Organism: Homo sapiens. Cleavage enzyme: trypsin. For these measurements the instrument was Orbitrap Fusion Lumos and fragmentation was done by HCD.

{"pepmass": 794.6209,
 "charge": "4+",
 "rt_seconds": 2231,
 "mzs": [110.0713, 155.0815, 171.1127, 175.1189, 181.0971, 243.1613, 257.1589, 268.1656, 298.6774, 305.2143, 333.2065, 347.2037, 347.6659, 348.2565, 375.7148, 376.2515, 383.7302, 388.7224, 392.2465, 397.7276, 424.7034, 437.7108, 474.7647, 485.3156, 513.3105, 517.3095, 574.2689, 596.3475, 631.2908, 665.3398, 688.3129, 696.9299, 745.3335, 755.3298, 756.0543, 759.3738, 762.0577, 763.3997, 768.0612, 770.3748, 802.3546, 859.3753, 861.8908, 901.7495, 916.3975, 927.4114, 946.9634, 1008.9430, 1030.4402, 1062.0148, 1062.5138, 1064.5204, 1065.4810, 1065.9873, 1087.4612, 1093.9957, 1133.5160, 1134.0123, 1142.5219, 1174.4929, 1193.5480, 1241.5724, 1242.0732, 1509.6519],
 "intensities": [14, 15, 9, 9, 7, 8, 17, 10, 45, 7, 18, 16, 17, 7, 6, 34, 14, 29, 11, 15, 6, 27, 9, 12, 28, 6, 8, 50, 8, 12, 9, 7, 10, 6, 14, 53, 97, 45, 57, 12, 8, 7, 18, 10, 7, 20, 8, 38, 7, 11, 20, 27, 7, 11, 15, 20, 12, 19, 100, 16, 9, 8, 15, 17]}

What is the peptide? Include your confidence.
#1 [TMTpro]-AHT[Phospho]PTPGIYMGRPTHSGGGGGGGGGGGGGGGGR [very high]

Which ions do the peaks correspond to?
175.12: y_1 +R | 574.27: y_8 | 631.29: y_9 +G | 688.31: y_10 +G | 745.33: y_11 +G | 802.35: y_12 +G | 859.38: y_13 +G | 916.40: y_14 +G | 1030.44: y_16 +GG | 1087.46: y_17 +G | 1174.49: y_18 +S | 1509.65: y_21 +PTH | 755.33: y_21++ | 861.89: y_23++ +GR | 927.41: y_24++ +M | 1008.94: y_25++ +Y | 1065.48: y_26++ +I | 1094.00: y_27++ +G | 1142.52: y_28++ +P | 1241.57: y_30++ +PT | 376.25: b_1 +[TMTpro]-A | 513.31: b_2 +H | 257.16: b_2++ | 347.67: b_3++ +T[Phospho] | 1133.52: y_28-H2O++ | 1134.01: y_28-NH3++ | 596.35: b_3-H3PO4 | 298.68: b_3-H3PO4++ | 347.20: b_4-H3PO4++ | 397.73: b_5-H3PO4++ | 437.71: b_5-H2O++ | 474.76: b_7-H3PO4++ | 348.26: a_1 | 485.32: a_2 | 155.08: internal PG | 171.11: internal GI | 268.17: internal PGI | 110.07: immonium H | 305.21: tag ion | 1065.99: y_26++ M+1 | 1242.07: y_30++ M+1

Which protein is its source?
Transformer-2 protein homolog alpha (TRA2A, Q13595), residues 200 to 232.

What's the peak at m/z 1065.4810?
Ion y_26++ is the peak at m/z 1065.4810: the last 26 residues (IYMGRPTHSGGGGGGGGGGGGGGGGR), charge 2+.

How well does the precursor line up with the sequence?
Theoretical m/z = 794.6195, thus error = +1.8 ppm.

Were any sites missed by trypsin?
No missed cleavages.